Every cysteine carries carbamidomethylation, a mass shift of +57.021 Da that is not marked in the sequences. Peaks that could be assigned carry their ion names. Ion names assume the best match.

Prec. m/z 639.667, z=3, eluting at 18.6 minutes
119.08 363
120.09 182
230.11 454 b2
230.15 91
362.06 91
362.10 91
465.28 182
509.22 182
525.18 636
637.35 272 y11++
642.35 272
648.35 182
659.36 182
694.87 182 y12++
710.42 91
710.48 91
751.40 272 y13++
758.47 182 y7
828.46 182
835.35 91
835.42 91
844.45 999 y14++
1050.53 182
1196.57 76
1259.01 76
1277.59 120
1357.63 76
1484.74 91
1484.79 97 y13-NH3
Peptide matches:
- TQWIDYHQSKVDLVGK, 90%
Modifications: none | Theoretical neutral mass: 1915.9792 Da | Order not fixed by the main ion series: T1-Q2, Y6-S9, K10-K16

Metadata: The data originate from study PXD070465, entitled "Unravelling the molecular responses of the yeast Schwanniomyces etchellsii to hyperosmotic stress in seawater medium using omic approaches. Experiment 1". Recorded for this sample: organism: Schwanniomyces etchellsii; strain: CECT 11406; material: yeast cells. Peptides were generated by digestion with trypsin. Acquisition instrument: TripleTOF 6600+.